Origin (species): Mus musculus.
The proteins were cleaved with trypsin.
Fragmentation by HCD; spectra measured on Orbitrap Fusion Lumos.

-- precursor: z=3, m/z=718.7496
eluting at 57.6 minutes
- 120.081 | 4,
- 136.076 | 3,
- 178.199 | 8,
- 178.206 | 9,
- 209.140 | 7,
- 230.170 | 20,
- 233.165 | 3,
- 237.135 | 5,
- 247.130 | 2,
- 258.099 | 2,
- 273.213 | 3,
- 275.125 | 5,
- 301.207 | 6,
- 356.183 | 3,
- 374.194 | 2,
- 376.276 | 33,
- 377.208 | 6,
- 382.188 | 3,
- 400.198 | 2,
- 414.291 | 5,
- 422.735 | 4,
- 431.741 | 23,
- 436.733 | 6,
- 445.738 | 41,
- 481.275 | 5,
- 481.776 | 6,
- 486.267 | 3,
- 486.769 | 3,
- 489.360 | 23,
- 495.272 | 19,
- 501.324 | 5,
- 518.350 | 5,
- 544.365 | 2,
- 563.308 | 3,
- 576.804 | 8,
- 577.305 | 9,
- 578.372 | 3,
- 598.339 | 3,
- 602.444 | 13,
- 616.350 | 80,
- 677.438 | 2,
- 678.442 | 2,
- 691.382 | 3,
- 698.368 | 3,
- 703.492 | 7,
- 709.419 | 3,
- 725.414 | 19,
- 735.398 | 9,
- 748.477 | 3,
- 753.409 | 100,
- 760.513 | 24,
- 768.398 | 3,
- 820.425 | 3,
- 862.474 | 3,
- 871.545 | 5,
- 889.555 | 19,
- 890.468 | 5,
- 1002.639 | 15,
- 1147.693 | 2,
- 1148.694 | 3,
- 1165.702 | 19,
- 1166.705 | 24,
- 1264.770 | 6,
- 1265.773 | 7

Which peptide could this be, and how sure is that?
(tmt)-ALSDHHVYLEGTLLK(tmt) (confidence 99%)

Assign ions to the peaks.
[(753.409, "b5"), (616.350, "b4"), (445.738, "b6^2"), (376.276, "y1"), (1166.705, "y8+i"), (760.513, "y5"), (489.360, "y2"), (230.170, "intact tag"), (1165.702, "y8"), (725.414, "a5"), (889.555, "y6"), (495.272, "b7^2"), (1002.639, "y7"), (602.444, "y3"), (577.305, "b8^2+i"), (735.398, "b5-H2O"), (576.804, "b8^2"), (703.492, "y4"), (209.140, "int(HV-CO)"), (1265.773, "y9+i"), (436.733, "b6-H2O^2"), (301.207, "b1"), (1264.770, "y9"), (377.208, "b5^2"), (414.291, "b2"), (871.545, "y6-H2O"), (275.125, "int(HH)"), (890.468, "b6"), (237.135, "int(HV)"), (501.324, "b3"), (1148.694, "y8-H2O+i"), (486.769, "b7-H2O^2+i"), (486.267, "b7-H2O^2"), (136.076, "Y immonium"), (862.474, "a6"), (598.339, "b4-H2O"), (273.213, "a1"), (247.130, "int(HH-CO)"), (1147.693, "y8-H2O"), (400.198, "int(HVY)"), (374.194, "int(HHV)")]

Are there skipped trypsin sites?
Count: 0.

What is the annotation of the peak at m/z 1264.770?
The peak at m/z 1264.770 is y9: the last 9 residues (VYLEGTLLK), charge 1+.